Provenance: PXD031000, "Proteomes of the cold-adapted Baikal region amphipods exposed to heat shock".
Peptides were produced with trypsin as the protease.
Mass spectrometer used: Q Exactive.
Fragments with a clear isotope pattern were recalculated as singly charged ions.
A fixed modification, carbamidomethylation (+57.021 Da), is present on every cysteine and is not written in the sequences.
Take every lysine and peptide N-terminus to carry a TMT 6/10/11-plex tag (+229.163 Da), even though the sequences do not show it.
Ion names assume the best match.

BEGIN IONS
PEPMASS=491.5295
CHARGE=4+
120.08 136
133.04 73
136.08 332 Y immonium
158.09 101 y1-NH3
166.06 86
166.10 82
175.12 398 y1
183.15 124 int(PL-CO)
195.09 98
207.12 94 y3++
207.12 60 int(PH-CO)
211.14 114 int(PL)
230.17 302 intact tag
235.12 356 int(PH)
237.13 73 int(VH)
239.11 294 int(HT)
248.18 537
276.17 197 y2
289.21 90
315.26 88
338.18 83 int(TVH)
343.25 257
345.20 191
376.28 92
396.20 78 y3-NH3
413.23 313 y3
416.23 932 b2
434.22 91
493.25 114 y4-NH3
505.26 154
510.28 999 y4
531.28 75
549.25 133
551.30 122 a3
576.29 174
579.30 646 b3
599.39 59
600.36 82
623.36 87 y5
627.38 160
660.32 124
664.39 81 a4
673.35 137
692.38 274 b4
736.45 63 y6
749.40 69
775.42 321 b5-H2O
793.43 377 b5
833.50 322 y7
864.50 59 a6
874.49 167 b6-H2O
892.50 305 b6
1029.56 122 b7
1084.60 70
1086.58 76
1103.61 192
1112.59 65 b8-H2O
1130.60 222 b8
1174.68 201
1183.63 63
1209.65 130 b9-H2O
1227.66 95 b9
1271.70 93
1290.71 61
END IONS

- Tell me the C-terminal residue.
  R, arginine.

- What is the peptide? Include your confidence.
  ADYITVHTPLLPHTR
ID confidence: 99%

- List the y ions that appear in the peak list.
  y1, y2, y3, y4, y5, y6 and y7.

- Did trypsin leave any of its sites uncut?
  Zero.